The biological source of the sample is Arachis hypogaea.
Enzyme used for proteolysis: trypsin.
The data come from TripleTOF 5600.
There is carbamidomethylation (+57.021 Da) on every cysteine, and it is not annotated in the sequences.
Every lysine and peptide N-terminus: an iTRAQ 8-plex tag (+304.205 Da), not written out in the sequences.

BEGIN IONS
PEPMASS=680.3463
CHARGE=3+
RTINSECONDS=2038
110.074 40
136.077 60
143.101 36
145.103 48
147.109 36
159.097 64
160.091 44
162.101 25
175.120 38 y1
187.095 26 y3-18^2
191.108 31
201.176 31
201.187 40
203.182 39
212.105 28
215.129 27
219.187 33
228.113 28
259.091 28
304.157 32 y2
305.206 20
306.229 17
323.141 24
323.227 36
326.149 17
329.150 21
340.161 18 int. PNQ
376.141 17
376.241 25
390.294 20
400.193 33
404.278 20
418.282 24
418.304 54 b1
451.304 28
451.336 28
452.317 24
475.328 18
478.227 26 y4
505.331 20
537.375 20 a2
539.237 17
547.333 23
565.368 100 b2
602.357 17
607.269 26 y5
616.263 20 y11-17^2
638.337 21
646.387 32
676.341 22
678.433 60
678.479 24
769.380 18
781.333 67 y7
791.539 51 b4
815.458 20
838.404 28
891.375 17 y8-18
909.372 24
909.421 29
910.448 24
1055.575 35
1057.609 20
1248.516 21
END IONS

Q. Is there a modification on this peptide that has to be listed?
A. Negative.

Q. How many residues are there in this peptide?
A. It has 15 residues.

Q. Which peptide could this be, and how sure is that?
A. LFILPNQQSSESSER
ID confidence: 99%

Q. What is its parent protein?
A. Transcription factor Pur-alpha 1 (Ahy_A04g020325, A0A444ZHK3), residues 159 to 173; it is shared, with other genes numbering 1.

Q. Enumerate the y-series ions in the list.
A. y1, y2, y4, y5 and y7.